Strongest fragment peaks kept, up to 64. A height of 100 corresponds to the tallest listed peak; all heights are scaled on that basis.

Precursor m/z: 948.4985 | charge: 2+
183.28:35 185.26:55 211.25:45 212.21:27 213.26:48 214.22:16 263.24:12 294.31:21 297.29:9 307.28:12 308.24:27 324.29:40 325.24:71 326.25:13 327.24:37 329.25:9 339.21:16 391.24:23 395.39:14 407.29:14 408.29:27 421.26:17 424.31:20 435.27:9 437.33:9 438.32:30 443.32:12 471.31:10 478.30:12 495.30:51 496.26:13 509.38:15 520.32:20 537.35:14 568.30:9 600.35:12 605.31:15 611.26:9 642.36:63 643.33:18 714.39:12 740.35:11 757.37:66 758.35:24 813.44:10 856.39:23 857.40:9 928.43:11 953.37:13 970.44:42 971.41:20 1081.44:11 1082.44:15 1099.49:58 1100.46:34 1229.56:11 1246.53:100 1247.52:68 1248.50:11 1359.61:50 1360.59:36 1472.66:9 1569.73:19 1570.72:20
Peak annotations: 185.26 -> a2; 213.26 -> b2; 294.31 -> y2; 327.24 -> b3; 391.24 -> y3-17; 407.29 -> b4-17; 408.29 -> y3; 424.31 -> b4; 478.30 -> y4-17; 495.30 -> y4; 496.26 -> y4 iso1; 509.38 -> a5; 520.32 -> b5-17; 537.35 -> b5; 642.36 -> y5; 643.33 -> y5 iso1; 740.35 -> y6-17; 757.37 -> y6; 758.35 -> y6 iso1; 856.39 -> y7; 857.40 -> y7 iso1; 970.44 -> y8; 971.41 -> y8 iso1; 1099.49 -> y9; 1100.46 -> y9 iso1; 1229.56 -> y10-17; 1246.53 -> y10; 1247.52 -> y10 iso1; 1359.61 -> y11; 1360.59 -> y11 iso1; 1472.66 -> y12; 1569.73 -> y13; 1570.72 -> y13 iso1
Possible sequences:
1) LVNPLLFENVDFSNFK [99%]
Molecular formula: C90H134N20O25 | Calculated mass: 1894.9829 Da | Precursor mass error: -0.2 ppm | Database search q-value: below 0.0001 | Source protein: O-methyltransferase, family 2 (Tery_3121, Q10ZS1) | Residues: 183-198 | Observed mass: 1894.982 Da

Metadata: The sample was taken from Trichodesmium erythraeum IMS101. Experimental condition: strain: IMS101. Digestion protease: trypsin. Instrument | Orbitrap Fusion. The fragment scans are low resolution (about ±0.5 m/z).